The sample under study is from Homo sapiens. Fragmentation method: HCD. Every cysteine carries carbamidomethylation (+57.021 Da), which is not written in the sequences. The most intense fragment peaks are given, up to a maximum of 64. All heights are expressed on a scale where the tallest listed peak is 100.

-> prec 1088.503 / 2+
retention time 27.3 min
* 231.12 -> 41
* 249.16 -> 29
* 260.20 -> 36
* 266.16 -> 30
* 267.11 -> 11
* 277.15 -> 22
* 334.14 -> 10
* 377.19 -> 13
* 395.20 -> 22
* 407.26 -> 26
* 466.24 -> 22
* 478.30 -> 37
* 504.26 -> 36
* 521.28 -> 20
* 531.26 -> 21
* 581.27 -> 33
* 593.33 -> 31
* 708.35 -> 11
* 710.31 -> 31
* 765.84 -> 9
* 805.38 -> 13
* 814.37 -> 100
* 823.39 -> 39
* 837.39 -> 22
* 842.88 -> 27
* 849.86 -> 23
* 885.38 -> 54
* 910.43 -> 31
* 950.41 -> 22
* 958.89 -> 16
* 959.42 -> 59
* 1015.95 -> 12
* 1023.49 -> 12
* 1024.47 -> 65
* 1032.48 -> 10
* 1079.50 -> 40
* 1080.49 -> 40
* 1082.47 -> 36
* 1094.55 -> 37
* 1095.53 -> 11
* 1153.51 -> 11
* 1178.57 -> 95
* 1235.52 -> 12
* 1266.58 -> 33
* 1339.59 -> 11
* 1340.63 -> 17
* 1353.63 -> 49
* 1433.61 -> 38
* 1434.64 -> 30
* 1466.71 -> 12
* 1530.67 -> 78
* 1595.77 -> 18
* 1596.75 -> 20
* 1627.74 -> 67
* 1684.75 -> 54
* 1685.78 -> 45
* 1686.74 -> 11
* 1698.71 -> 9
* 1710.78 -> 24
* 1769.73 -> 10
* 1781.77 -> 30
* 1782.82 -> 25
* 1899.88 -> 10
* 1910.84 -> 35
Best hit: KHEADELSGDASVEDDAFIK
P(correct): 99%
PTMs: none
Calculated mass: 2174.9968 Da
Share of listed intensity explained: 49%
Backbone bonds with an ion: 16 of 19
Precursor neutral mass: 2174.991 Da
Assigned peaks: y2 260.20, b2 266.16, int(HE) 267.11, int(DAF) 334.14, b3-18 377.19, b3 395.20, y3 407.26, b4 466.24, y4 478.30, b5 581.27, y5 593.33, y6 708.35, b6 710.31, b7-18 805.38, b7 823.39, y7 837.39, b16^2 849.86, b17^2 885.38, b8 910.43, b9-17 950.41, y19-17^2 1015.95, y9 1023.49, y19^2 1024.47, precursor-18^2 1079.50, b10 1082.47, y10 1094.55, b11 1153.51, y12 1266.58, b13 1339.59, y13 1353.63, y14 1466.71, y15 1595.77, b16 1698.71, y16 1710.78, b17 1769.73, y18 1910.84